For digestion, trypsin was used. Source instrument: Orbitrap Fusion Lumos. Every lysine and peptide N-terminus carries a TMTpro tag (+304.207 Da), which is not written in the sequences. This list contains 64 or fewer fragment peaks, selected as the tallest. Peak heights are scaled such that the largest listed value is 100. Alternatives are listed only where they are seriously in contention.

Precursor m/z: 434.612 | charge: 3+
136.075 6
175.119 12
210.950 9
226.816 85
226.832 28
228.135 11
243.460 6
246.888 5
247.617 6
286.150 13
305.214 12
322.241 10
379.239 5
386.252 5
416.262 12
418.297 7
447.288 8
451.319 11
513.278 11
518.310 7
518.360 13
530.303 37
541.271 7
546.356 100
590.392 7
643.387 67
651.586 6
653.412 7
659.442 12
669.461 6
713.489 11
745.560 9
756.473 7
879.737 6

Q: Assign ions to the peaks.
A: b2 (546.356), y5 (643.387), y4 (530.303), a2 (518.360), y2-NH3 (286.150), b3 (659.442), y3 (416.262), y1 (175.119), intact tag (305.214), internal LN (228.135), y4-NH3 (513.278), y6 (756.473)

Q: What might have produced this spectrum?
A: QLILNIQR, 98%

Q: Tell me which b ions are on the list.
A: b2 and b3.

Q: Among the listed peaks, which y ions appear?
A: y1, y3, y4, y5 and y6.

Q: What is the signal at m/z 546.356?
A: m/z 546.356 is labelled b2, which refers to the first 2 residues (QL), charge 1+.

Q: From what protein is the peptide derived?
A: DNA gyrase subunit B (gyrB, Q6MRR8), residues 583 to 590.